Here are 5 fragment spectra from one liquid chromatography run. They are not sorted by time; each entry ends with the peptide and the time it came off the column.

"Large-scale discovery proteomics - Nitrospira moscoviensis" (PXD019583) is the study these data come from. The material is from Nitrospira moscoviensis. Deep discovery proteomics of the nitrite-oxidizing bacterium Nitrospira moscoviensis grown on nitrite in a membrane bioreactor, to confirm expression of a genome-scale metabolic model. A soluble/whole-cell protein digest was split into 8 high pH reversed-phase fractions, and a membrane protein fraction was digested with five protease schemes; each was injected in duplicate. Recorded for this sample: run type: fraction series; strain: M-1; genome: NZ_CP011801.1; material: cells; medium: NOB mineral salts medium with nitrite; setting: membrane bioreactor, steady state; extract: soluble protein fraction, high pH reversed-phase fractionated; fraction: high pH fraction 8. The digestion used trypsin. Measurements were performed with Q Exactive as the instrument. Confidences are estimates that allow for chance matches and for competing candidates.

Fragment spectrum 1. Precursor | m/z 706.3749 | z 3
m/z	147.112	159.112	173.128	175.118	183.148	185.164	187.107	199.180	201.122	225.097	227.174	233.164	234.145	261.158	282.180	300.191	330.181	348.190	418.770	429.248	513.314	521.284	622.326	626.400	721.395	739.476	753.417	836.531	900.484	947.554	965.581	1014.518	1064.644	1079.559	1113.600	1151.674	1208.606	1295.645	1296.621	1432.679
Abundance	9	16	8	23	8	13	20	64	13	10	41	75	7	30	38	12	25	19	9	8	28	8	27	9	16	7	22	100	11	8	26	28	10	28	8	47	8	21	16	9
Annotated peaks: 175.12 is y1 +R, 521.28 is y4 +QAF, 622.33 is y5 +T, 721.40 is y6 +V, 1079.56 is y9 +PNF, 1208.61 is y10 +E, 1295.65 is y11 +S, 1432.68 is y12 +H, 227.17 is b2 +II, 199.18 is a2, 330.18 is FVT-H2O internal, 348.19 is FVT internal
Putative IDs:
1) IIILTMHSEPNFVTQAFR, 99%
Recorded at 84.9 min

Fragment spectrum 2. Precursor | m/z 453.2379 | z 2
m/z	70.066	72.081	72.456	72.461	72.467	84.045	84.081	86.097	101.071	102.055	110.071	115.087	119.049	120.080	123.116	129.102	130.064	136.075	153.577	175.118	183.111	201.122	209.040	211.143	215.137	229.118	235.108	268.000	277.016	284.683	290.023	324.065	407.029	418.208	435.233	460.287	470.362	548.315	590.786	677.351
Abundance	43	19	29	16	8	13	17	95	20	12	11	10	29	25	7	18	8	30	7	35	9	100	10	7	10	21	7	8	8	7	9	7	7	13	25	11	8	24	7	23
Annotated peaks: 175.12 is y1 +R, 435.23 is y3 +PY, 548.32 is y4 +L, 677.35 is y5 +E, 229.12 is b2 +DL, 418.21 is y3-NH3, 201.12 is a2, 211.14 is LP internal, 70.07 is Imm-P, 84.05 is Imm-E-H2O, 86.10 is Imm-L/I, 102.06 is Imm-E, 136.08 is Imm-Y
Putative IDs:
1) DLELPYR, 95%
Recorded at 53.6 min

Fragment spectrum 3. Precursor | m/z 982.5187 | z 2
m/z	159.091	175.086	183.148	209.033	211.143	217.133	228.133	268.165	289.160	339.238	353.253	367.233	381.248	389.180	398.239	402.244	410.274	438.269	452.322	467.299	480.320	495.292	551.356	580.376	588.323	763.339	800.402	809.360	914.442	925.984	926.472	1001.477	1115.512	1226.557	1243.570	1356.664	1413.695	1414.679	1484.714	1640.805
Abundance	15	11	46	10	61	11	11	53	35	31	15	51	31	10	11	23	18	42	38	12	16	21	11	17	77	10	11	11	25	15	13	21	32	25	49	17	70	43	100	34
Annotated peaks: 289.16 is y3 +GGR, 402.24 is y4 +L, 588.32 is y5 +W, 800.40 is y7 +PD, 914.44 is y9 +GG, 1001.48 is y10 +S, 1115.51 is y11 +N, 1243.57 is y12 +Q, 1356.66 is y13 +I, 1413.70 is y14 +G, 1484.71 is y15 +A, 1640.81 is y17 +GV, 925.98 is y19++ +PL, 211.14 is b2 +IP, 381.25 is b4 +LG, 480.32 is b5 +V, 551.36 is b6 +A, 1226.56 is y12-NH3, 183.15 is a2, 353.25 is a4, 452.32 is a5, 228.13 is GVA internal, 268.17 is PLG internal, 367.23 is PLGV internal, 438.27 is PLGVA internal, 495.29 is PLGVAG internal, 159.09 is Imm-W
Putative IDs:
1) IPLGVAGIQNSGGPDWLGGR, 99%
Recorded at 84.5 min

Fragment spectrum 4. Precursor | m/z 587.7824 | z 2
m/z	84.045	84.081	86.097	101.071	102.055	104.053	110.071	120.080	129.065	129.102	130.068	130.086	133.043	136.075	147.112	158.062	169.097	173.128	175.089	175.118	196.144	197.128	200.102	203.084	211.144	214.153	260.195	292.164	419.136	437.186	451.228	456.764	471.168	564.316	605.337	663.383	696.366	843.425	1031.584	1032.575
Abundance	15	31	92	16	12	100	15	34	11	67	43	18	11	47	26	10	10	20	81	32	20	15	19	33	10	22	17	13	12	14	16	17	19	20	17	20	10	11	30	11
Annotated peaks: 147.11 is y1 +K, 260.20 is y2 +I, 696.37 is y5 +C[+57.0215]YL, 203.08 is b2 +MA, 129.10 is y1-H2O, 130.09 is y1-NH3, 175.09 is a2, 437.19 is C[+57.0215]YL internal, 471.17 is FC[+57.0215]Y internal, 84.05 is Imm-E-H2O, 84.08 is Imm-K-NH3, 86.10 is Imm-L/I, 102.06 is Imm-E, 104.05 is Imm-M, 120.08 is Imm-F, 133.04 is Imm-C(cam), 136.08 is Imm-Y
Putative IDs:
1) MAEFC[+57.0215]YLIK, 99%
Probably co-isolated: QIAQYKPASLVLFER [z=3] - 175.12 is y1, 451.23 is y3, 564.32 is y4, 663.38 is y5, 1031.58 is y9
Recorded at 66.3 min

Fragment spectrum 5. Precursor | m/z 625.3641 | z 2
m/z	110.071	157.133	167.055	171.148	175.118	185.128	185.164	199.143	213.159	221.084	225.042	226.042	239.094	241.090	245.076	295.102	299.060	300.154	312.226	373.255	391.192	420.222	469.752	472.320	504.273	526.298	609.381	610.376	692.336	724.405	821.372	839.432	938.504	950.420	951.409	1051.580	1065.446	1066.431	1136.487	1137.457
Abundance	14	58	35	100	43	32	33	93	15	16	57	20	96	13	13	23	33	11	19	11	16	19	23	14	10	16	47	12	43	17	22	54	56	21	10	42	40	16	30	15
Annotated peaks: 175.12 is y1 +R, 373.26 is y3 +VV, 472.32 is y4 +V, 609.38 is y5 +H, 724.41 is y6 +D, 839.43 is y7 +D, 420.22 is y7++, 938.50 is y8 +V, 469.75 is y8++, 1051.58 is y9 +I, 526.30 is y9++, 199.14 is b2 +VV, 312.23 is b3 +I, 171.15 is a2, 185.16 is VI-CO internal, 213.16 is VI internal, 110.07 is Imm-H
Putative IDs:
1) VVIVDDHVVVR, 99%
Probably co-isolated: IADEEGMLSER [z=2] - 185.13 is b2, 300.15 is b3, 391.19 is y3, 504.27 is y4, 692.34 is y6, 821.37 is y7, 950.42 is y8, 1065.45 is y9, 1136.49 is y10
Recorded at 41.4 min